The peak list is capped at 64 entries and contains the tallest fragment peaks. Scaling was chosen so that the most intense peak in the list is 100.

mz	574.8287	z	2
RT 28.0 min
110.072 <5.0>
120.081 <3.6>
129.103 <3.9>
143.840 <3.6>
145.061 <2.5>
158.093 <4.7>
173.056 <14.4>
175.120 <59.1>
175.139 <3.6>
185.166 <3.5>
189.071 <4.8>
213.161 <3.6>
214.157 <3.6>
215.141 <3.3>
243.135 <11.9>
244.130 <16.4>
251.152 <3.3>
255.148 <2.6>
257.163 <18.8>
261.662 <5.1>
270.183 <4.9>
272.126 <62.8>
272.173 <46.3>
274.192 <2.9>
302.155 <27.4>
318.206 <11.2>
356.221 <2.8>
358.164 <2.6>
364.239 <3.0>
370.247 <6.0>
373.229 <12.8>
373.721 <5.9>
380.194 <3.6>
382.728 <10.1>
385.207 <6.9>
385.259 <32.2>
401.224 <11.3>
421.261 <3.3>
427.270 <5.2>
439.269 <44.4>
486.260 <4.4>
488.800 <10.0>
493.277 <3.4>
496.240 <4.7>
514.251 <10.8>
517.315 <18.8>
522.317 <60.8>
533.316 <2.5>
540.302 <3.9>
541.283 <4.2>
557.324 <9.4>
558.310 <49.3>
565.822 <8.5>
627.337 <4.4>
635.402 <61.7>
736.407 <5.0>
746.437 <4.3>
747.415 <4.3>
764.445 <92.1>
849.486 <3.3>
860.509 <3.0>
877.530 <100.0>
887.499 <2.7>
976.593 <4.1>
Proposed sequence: DGVLELHLPR [almost certain]
Mods: none
Formula: C51H85N15O15
Calculated mass: 1147.6350 Da
Error: +6.9 ppm
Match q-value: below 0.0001
Neutral mass: 1147.643 Da
Peak identities:
877.530,y7
764.445,y6
272.126,b3
635.402,y5
522.317,y4
175.120,y1
272.173,y2
439.269,y7(2+)
385.259,y3
517.315,y9(2+)
244.130,a3
173.056,b2
243.135,internal-LE
318.206,y5(2+)
514.251,b5
382.728,y6(2+)
488.800,y8(2+)
565.822,precursor-H2O(2+)
385.207,b4
373.721,y6-H2O(2+)
110.072,imm. H
270.183,internal-GVL
496.240,b5-H2O
158.093,y1-NH3
627.337,b6
486.260,a5
747.415,y6-NH3
746.437,y6-H2O
976.593,y8
380.194,internal-ELH
213.161,internal-VL
185.166,internal-VL-CO
493.277,internal-LELH
251.152,internal-LH
215.141,internal-LE-CO
860.509,y7-NH3
364.239,internal-LHL
356.221,internal-LEL
255.148,y2-NH3
145.061,a2

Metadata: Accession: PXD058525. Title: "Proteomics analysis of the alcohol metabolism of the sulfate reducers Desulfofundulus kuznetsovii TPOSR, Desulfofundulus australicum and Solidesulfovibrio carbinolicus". Sample details: material: cells; genotype: wild type; treatment: electron donor: ethanol; dose: 20 mM; medium: sulfate basal medium with cobalt and vitamin B12; time: mid-exponential phase. For digestion, trypsin was used. Instrument and fragmentation method: Orbitrap Exploris 480, HCD.